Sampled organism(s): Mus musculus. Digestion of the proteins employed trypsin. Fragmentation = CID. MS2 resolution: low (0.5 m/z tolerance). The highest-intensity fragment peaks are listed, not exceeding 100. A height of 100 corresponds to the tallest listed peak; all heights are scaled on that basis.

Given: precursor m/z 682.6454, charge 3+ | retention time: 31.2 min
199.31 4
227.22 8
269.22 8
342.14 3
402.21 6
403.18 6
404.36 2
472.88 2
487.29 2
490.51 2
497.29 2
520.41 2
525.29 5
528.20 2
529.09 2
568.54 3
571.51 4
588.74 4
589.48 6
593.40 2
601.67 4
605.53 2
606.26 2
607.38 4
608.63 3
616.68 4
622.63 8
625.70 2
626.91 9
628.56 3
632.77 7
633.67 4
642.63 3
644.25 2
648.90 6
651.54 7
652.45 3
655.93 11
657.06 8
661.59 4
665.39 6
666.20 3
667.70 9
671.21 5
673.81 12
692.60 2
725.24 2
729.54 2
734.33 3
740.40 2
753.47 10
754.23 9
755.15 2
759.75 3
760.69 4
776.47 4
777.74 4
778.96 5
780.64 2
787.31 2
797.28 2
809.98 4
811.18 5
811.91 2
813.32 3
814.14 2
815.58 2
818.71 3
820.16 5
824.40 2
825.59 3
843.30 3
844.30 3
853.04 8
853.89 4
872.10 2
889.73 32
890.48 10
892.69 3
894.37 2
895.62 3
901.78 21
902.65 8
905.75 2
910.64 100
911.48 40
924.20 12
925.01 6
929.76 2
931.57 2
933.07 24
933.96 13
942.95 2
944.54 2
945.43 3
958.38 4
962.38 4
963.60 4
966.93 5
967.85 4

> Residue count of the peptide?
Its length is 19 residues.

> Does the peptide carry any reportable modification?
None to report.

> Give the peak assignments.
269.22 = y2+, 853.04 = y16++, 910.64 = y17++, 227.22 = b2+, 342.14 = b3+, 753.47 = b14++, 889.73 = b17++, 933.07 = b18++, 622.63 = b18+++, 924.20 = b18-H2O++, 901.78 = y17-H2O++ or y17-NH3++

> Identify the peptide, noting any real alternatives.
LLDGENIHSSSQHSSGQSY [confident, 99%]

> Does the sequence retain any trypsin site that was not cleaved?
None.